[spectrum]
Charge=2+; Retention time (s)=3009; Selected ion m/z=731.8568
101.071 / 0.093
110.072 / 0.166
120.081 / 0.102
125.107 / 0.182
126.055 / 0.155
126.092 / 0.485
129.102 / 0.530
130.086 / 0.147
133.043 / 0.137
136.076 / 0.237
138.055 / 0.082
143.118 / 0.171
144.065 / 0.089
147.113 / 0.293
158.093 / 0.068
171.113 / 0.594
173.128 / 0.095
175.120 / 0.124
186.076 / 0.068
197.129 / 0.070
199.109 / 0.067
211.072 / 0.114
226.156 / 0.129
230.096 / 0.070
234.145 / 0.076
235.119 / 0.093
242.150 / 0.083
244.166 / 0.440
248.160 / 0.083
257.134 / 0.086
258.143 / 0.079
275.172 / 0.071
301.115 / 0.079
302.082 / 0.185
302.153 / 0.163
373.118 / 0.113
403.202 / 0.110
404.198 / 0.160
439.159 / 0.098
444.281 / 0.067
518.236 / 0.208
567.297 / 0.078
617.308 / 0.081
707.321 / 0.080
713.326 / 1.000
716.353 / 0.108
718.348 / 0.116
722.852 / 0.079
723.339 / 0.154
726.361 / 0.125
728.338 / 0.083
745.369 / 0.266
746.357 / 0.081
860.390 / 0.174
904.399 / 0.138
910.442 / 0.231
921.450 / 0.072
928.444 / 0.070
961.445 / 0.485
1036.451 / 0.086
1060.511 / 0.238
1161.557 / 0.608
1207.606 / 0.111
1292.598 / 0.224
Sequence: (+42.01)-KMTVTDQVNC(+57.02)PK
Posterior probability: 85%
Not ruled out: K(+42.01)MTVTDQVNC(+57.02)PK [5%]
Mods: acetylation on the N-terminus and carbamidomethylation on C10 | Monoisotopic mass: 1461.6956 Da | Precursor mass error: +2.4 ppm | Explained intensity: 52% | Bond coverage: 11 of 11 | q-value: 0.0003 | From protein: Apolipoprotein D (APOD, P05090) | Position in protein: 176-187 | Precursor neutral mass: 1461.699 Da | Residues the ladder does not order: none
Identified fragments under the best match:
  147.113 y1+
  244.166 y2+
  404.198 y3+
  518.236 y4+
  617.308 y5+
  745.369 y6+
  860.390 y7+
  961.445 y8+
  1060.511 y9+
  1161.557 y10+
  1292.598 y11+
  171.113 b1+
  302.153 b2+
  403.202 b3+
  718.348 b6+
  129.102 y1-H2O+
  130.086 y1-NH3+
  226.156 y2-H2O+
  728.338 y6-NH3+
  928.444 b8-NH3+
  143.118 a1+
  722.852 prec-H2O++
  723.339 prec-NH3++
  101.071 Q immonium
  133.043 C(cam) immonium

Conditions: Species of origin: Homo sapiens. Conditions of this sample: material: wound fluid; clinical group: fingertip amputation wound; treatment: silicone finger cap. Cleavage enzyme: trypsin. These spectra were measured on Q Exactive HF.